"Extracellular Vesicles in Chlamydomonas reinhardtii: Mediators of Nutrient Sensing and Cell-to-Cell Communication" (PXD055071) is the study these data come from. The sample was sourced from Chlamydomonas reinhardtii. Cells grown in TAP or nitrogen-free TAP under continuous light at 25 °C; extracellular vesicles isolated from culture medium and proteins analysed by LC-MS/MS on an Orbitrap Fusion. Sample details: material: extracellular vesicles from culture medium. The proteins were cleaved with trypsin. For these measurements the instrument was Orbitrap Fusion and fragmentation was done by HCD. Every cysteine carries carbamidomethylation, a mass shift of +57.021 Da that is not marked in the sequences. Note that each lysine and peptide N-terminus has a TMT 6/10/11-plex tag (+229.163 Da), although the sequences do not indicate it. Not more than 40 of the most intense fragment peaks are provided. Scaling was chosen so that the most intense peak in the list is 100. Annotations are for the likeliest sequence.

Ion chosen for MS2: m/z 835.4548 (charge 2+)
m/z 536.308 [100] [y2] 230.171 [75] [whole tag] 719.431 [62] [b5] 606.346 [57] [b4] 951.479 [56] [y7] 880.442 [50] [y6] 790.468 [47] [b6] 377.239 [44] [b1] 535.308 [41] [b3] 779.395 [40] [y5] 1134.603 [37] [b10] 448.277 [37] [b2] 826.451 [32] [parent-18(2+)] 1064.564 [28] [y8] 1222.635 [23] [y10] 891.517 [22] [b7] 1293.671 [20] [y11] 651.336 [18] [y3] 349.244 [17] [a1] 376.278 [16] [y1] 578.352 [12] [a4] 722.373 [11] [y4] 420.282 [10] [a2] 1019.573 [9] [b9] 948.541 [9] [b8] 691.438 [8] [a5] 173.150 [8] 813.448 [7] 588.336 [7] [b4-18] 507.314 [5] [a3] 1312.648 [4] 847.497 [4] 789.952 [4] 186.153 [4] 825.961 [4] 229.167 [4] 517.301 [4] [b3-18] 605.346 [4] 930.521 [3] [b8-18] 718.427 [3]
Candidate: FASALATGADCK
Confidence: secure, 99%
PTMs: only the fixed ones | Monoisotopic mass: 1668.8911 Da | Precursor error: +2.4 ppm | Backbone bonds with an ion: 11 of 11 | Cleavage: one end was not made by the enzyme | Residues whose order the peaks leave open: none